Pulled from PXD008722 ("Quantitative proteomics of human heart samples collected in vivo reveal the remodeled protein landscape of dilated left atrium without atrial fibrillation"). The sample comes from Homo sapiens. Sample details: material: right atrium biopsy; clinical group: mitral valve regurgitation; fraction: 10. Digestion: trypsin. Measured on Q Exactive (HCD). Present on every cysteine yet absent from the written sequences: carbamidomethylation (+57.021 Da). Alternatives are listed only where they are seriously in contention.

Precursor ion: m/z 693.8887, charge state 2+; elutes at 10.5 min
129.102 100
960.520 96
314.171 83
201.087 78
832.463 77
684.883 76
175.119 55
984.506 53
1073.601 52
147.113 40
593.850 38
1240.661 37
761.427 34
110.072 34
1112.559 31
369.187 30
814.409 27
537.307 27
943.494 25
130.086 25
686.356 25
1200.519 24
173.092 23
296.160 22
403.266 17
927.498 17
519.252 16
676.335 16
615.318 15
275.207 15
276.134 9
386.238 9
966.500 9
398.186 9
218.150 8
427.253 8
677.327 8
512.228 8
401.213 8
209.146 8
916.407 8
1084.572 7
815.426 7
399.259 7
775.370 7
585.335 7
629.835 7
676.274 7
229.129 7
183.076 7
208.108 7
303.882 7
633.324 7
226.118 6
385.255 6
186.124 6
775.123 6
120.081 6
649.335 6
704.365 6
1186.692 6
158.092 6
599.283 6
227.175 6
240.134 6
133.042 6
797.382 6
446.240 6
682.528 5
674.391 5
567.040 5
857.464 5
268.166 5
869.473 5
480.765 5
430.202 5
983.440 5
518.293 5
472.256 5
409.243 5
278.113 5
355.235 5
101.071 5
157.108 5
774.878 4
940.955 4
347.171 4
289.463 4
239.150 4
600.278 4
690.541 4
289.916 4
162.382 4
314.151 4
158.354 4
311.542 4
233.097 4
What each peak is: {"Q immonium": 101.071, "y1-H2O": 129.102, "y1-NH3": 130.086, "y1": 147.113, "a2": 173.092, "b2-H2O": 183.076, "b2": 201.087, "int(LL)": 227.175, "y2": 275.207, "b3-H2O": 296.160, "b3": 314.171, "int(LLQ)": 355.235, "y3-H2O": 385.255, "y3-NH3": 386.238, "a4": 399.259, "y3": 403.266, "b4-H2O": 409.243, "b4": 427.253, "int(ASRD)": 430.202, "y8-NH3^2": 472.256, "y8^2": 480.765, "y4": 518.293, "y9^2": 537.307, "y10-NH3^2": 585.335, "y10^2": 593.850, "y5": 674.391, "precursor-H2O^2": 684.883, "y6": 761.427, "y7-NH3": 815.426, "y7": 832.463, "b8": 869.473, "y8-NH3": 943.494, "y8": 960.520, "b9-H2O": 966.500, "b9": 984.506, "y9": 1073.601, "a10": 1084.572, "b10": 1112.559, "y10": 1186.692, "b11": 1240.661}
Likeliest peptide: EALLQASRDQKK (0.99)
Formula: C58H103N19O20
Precursor mass error: +0.1 ppm
Matched intensity: 67%
From protein: Moesin (MSN, P26038)
Neutral mass: 1385.763 Da
Residues whose order the peaks leave open: E1-A2